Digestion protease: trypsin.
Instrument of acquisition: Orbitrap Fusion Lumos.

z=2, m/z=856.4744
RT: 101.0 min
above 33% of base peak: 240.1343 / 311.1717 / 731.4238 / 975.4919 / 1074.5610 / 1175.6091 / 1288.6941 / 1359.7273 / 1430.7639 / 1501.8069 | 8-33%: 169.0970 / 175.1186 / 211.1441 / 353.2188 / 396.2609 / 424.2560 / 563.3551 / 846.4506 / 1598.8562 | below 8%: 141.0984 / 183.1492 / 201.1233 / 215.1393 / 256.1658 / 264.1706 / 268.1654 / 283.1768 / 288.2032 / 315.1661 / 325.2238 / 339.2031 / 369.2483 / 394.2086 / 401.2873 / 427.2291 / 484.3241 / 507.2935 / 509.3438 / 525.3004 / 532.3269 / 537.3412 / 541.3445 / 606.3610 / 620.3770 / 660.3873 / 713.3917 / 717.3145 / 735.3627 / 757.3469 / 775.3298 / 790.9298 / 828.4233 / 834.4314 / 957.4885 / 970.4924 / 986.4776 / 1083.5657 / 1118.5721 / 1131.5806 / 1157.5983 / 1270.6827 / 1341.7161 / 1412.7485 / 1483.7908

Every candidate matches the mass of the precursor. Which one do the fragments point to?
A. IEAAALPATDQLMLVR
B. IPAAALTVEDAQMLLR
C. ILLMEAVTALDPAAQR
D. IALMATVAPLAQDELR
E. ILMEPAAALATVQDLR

B
b and y ions that find a matching peak: 2 for A, 19 for B, 2 for C, 3 for D and 3 for E.

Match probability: 99%
Peak assignments: 169.0970 is int. PA; 175.1186 is y1; 183.1492 is a2; 201.1233 is int. TV; 211.1441 is b2; 215.1393 is int. LT; 240.1343 is int. PAA; 256.1658 is int. AAL; 264.1706 is b3-H2O; 288.2032 is y2; 311.1717 is int. PAAA; 325.2238 is a4; 353.2188 is b4; 396.2609 is a5; 401.2873 is y3; 424.2560 is b5; 509.3438 is a6; 525.3004 is int. PAAALT; 532.3269 is y4; 537.3412 is b6; 620.3770 is b7-H2O; 660.3873 is y5; 731.4238 is y6; 790.9298 is y15-H2O++; 846.4506 is y7; 957.4885 is y8-H2O; 975.4919 is y8; 1074.5610 is y9; 1157.5983 is y10-H2O; 1175.6091 is y10; 1270.6827 is y11-H2O; 1288.6941 is y11; 1341.7161 is y12-H2O; 1359.7273 is y12; 1412.7485 is y13-H2O; 1430.7639 is y13; 1483.7908 is y14-H2O; 1501.8069 is y14; 1598.8562 is y15